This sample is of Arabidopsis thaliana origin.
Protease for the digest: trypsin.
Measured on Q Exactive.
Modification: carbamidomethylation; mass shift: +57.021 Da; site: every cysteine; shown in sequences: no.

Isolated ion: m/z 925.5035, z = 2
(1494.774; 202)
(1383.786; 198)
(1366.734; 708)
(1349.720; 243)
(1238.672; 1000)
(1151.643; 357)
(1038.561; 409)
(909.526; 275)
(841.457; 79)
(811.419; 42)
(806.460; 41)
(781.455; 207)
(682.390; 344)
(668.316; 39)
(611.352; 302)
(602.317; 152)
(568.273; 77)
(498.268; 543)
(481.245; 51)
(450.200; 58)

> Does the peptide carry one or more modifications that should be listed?
No modification to report.

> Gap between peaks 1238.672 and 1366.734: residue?
The gap amounts to 128.062; the matching residue is glutamine (Q) at residue mass 128.059.

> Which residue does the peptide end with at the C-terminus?
Residue: arginine (R).

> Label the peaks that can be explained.
y4 (498.268) | y5 +L (611.352) | y6 +A (682.390) | y7 +V (781.455) | y8 +Q (909.526) | y9 +E (1038.561) | y10 +L (1151.643) | y11 +S (1238.672) | y12 +Q (1366.734) | y4-NH3 (481.245) | y12-NH3 (1349.720)

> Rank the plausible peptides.
LELQQSLEQVALPEPR [0.99]

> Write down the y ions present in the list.
y4, y5, y6, y7, y8, y9, y10, y11 and y12.

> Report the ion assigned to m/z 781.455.
The ion at m/z 781.455 is y7, corresponding to the last 7 residues (VALPEPR), charge 1+.

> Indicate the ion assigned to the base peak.
Identity of m/z 1238.672: y11 - the last 11 residues (SLEQVALPEPR), charge 1+.

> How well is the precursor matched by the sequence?
Expected m/z 925.5045; deviation -1.1 ppm.